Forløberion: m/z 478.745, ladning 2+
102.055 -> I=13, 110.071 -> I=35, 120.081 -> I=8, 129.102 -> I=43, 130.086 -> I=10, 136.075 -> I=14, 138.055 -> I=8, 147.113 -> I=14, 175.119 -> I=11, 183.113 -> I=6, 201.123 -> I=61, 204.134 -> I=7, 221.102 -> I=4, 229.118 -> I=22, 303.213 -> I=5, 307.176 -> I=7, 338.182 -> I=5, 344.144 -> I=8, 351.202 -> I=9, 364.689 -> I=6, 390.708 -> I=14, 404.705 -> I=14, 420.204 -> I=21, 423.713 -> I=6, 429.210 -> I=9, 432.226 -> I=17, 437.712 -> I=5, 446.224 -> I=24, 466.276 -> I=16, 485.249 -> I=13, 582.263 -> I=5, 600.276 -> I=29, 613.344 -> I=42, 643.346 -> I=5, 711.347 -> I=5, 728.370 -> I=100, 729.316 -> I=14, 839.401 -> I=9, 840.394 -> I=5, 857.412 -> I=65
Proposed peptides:
  VEDFYRK, 99%
Formula: C44H65N11O13 | Calculated monoisotopic mass: 955.4763 Da | Matched intensity: 68% | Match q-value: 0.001 | Taxon: Homo sapiens | Precursor neutral mass: 955.475 Da
Identified fragments: imm(E) 102.055; imm(F) 120.081; y_1-H2O 129.102; y_1-NH3 130.086; imm(Y) 136.075; y_1 147.113; a_2 201.123; b_2 229.118; y_2 303.213; y_4²⁺ 307.176; b_3 344.144; y_5²⁺ 364.689; y_6-H2O²⁺ 420.204; y_6²⁺ 429.210; y_3 466.276; internal DFYR 582.263; y_4 613.344; y_5-NH3 711.347; y_5 728.370; y_6-H2O 839.401; y_6-NH3 840.394; y_6 857.412

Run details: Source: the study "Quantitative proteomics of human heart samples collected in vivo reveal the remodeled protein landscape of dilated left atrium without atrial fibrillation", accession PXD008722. Biological source: Homo sapiens. Experimental condition: material: right atrium biopsy; clinical group: mitral valve regurgitation; fraction: 11. Protease used: trypsin. These are HCD spectra acquired on Q Exactive.